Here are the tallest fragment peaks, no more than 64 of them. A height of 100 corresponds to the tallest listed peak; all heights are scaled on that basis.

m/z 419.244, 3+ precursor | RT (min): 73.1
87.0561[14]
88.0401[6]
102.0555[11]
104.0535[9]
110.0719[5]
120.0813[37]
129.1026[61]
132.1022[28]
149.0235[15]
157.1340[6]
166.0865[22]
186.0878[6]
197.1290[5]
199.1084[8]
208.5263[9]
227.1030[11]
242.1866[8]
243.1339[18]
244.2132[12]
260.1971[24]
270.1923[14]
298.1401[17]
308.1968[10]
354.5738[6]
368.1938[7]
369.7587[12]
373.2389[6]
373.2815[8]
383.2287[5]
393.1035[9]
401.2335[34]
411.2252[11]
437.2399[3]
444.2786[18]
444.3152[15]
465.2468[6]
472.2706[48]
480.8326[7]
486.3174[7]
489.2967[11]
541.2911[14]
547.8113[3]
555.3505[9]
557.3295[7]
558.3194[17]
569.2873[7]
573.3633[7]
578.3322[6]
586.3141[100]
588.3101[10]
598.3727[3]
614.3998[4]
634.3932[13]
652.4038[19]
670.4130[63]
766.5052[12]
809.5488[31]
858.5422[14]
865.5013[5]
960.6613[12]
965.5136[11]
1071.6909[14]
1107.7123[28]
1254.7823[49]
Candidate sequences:
- RLMANPEALKI: confident, 99%
Modified residues: none | Theoretical neutral mass: 1254.7118 Da | Bonds covered: 9 of 10 | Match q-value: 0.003 | Protein: Guanylate-binding protein 1 (GBP1, P32455) | Residues: 20-30 | Protein's organism: Homo sapiens | Residues the ladder does not order: R1-L2
Matched peaks: immonium N (87.0561) | immonium E (102.0555) | immonium M (104.0535) | y1 (132.1022) | y2-H2O (242.1866) | y2 (260.1971) | b2 (270.1923) | internal PEA (298.1401) | a3 (373.2389) | y3 (373.2815) | b3 (401.2335) | internal PEAL (411.2252) | a4 (444.2786) | y4 (444.3152) | b4 (472.2706) | y5-H2O (555.3505) | a5 (558.3194) | b5-NH3 (569.2873) | y5 (573.3633) | b5 (586.3141) | y6-H2O (652.4038) | y6 (670.4130)

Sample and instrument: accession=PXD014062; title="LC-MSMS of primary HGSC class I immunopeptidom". Derived from Homo sapiens. Undigested sample; no protease applied. MS used: Q Exactive HF.